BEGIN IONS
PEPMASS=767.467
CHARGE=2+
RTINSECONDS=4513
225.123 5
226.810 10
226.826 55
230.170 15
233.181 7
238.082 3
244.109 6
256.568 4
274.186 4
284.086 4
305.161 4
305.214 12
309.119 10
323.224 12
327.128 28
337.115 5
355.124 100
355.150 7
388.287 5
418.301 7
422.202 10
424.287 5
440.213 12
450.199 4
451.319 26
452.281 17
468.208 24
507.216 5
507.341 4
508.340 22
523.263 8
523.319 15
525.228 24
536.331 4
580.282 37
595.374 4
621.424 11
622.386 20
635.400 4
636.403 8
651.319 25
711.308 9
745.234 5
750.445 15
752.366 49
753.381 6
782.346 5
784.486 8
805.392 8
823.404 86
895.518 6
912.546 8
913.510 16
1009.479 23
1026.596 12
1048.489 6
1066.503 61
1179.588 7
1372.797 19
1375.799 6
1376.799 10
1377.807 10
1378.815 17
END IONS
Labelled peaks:
- y1, 451.319
- y2, 508.340
- b3, 622.386
- b1, 452.281
- b5, 913.510
- b4, 750.445
- b2, 523.319
- b6, 1026.596
- whole tag, 305.214
- y3, 621.424
- y5, 912.546
- y4, 784.486
- y5-NH3, 895.518
- a1, 424.287
Peptide: [TMTpro]-FAVQYLGK[TMTpro] 99%
Mods: a TMTpro tag on the N-terminus and a TMTpro tag on K8
Elemental formula: C61[13C]14H118N12[15N]4O17
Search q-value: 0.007
Neutral mass: 1532.919 Da
Residues whose order the peaks leave open: none

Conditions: Digestion enzyme: trypsin. For these measurements the instrument was Orbitrap Fusion Lumos.